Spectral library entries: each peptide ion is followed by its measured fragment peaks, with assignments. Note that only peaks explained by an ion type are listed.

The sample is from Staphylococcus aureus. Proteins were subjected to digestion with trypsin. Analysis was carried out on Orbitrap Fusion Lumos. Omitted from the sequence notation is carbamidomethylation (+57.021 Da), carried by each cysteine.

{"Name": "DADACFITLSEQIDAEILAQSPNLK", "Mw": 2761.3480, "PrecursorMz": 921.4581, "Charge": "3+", "mz": [120.081, 147.113, 159.077, 187.072, 212.104, 215.140, 217.083, 260.198, 280.113, 302.100, 308.109, 316.115, 325.189, 345.142, 347.105, 357.178, 373.138, 374.242, 412.220, 421.192, 429.204, 454.271, 458.227, 471.296, 533.171, 540.316, 558.329, 668.379, 669.364, 680.241, 686.388, 739.409, 740.399, 757.425, 793.325, 853.483, 870.510, 876.359, 894.371, 983.594, 989.451, 1007.460, 1112.639, 1183.670, 1298.704, 1411.785, 1539.856], "int": [45, 48, 94, 145, 102, 76, 56, 53, 45, 244, 54, 89, 94, 120, 59, 62, 134, 39, 53, 43, 63, 60, 66, 782, 179, 51, 553, 67, 188, 248, 298, 39, 39, 1000, 268, 57, 929, 128, 96, 427, 157, 143, 292, 136, 609, 165, 60], "ann": ["F immonium", "y1", "a2", "b2", "internal-PN", "internal-IT", "internal-SE", "y2", "internal-CF-CO", "b3", "internal-CF", "internal-DAE", "internal-PNL", "a4", "internal-DAC", "internal-QID", "b4", "y3", "internal-SPNL", "internal-CFI", "internal-IDAE", "y4-NH3", "internal-LSEQ", "y4", "b5", "y5-H2O", "y5", "y6-H2O", "y6-NH3", "b6", "y6", "y7-H2O", "y7-NH3", "y7", "b7", "y8-NH3", "y8", "b8-H2O", "b8", "y9", "b9-H2O", "b9", "y10", "y11", "y12", "y13", "y14"]}
ID confidence: 0.99

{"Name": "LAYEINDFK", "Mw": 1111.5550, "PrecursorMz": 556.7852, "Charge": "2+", "mz": [120.081, 129.102, 136.076, 147.113, 157.134, 185.129, 200.139, 207.113, 228.135, 230.077, 235.108, 243.134, 265.119, 276.171, 293.113, 294.182, 343.163, 348.192, 364.151, 377.146, 406.198, 409.209, 472.204, 477.234, 520.242, 523.253, 636.336, 747.366, 765.378, 911.417, 928.442, 999.478], "int": [30, 29, 357, 39, 333, 235, 49, 55, 26, 26, 50, 16, 117, 17, 138, 230, 87, 28, 57, 33, 30, 84, 33, 23, 16, 228, 519, 106, 471, 58, 1000, 503], "ann": ["F immonium", "y1-H2O", "Y immonium", "y1", "a2", "b2", "internal-IN-CO", "internal-AY-CO", "internal-IN", "internal-ND", "internal-AY", "internal-EI", "internal-YE-CO", "y2-H2O", "internal-YE", "y2", "internal-IND", "b3", "internal-AYE", "internal-NDF", "internal-YEI", "y3", "internal-EIND", "b4", "internal-YEIN", "y4", "y5", "y6-H2O", "y6", "y7-NH3", "y7", "y8"]}
ID confidence: 0.99

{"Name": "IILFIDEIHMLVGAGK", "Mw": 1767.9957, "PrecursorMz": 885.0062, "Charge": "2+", "mz": [120.080, 129.065, 129.102, 147.112, 199.180, 204.134, 227.175, 233.165, 261.160, 332.193, 340.259, 358.161, 374.244, 382.192, 431.262, 459.333, 481.260, 487.327, 495.219, 505.229, 544.346, 675.386, 812.444, 925.529, 1054.576, 1169.598, 1225.659, 1282.682, 1429.745, 1542.834], "int": [140, 79, 108, 105, 740, 155, 1000, 239, 240, 281, 420, 90, 203, 79, 211, 106, 101, 122, 85, 111, 188, 279, 582, 200, 110, 737, 154, 636, 640, 516], "ann": ["F immonium", "internal-GA", "y1-H2O", "y1", "a2", "y2", "b2", "internal-LF-CO", "internal-LF", "y4", "b3", "internal-IDE", "internal-ILF", "internal-IHM", "y5", "a4", "internal-HMLV", "b4", "internal-DEIH", "internal-FIDE", "y6", "y7", "y8", "y9", "y10", "y11", "b10", "y12", "y13", "y14"]}
ID confidence: 0.99

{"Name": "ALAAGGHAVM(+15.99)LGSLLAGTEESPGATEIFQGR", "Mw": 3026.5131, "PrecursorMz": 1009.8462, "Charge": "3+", "mz": [157.133, 185.128, 231.096, 232.139, 256.166, 507.270, 538.281, 576.796, 620.356, 624.328, 649.345, 748.406, 749.400, 850.444, 895.442, 978.498, 1065.552, 1075.552, 1134.570, 1152.587, 1162.585, 1247.655, 1265.667, 1291.629, 1378.739, 1420.678, 1449.787, 1521.720, 1560.728, 1578.742, 1649.789], "int": [33, 38, 31, 45, 29, 95, 64, 54, 69, 45, 59, 78, 56, 137, 104, 164, 152, 1000, 445, 122, 479, 80, 219, 380, 102, 89, 73, 49, 87, 385, 121], "ann": ["a2", "b2", "internal-TE", "y2", "b3", "y4", "y10++", "b13++", "y5", "b14-H2O++", "b8", "b9", "y6", "y7", "b10", "y9", "b12", "y10", "b13-H2O", "b13", "y11", "b14-H2O", "b14", "y12", "b15", "y13", "b16", "y14", "y15-H2O", "y15", "y16"]}
ID confidence: 0.99

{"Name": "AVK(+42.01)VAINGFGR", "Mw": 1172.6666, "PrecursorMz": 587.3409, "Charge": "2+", "mz": [126.091, 143.117, 171.112, 232.139, 242.185, 270.180, 323.203, 341.217, 436.230, 502.289, 511.317, 550.272, 663.355, 717.373, 734.393, 833.462, 1003.569], "int": [241, 151, 47, 18, 127, 70, 18, 365, 50, 28, 35, 155, 237, 36, 1000, 817, 370], "ann": ["K(ac)-NH3 immonium", "a2", "b2", "y2", "internal-VK(+42.01)-CO", "internal-VK(+42.01)", "b3-H2O", "b3", "y4", "y9++", "b5", "y5", "y6", "y7-NH3", "y7", "y8", "y9"]}
ID confidence: 0.99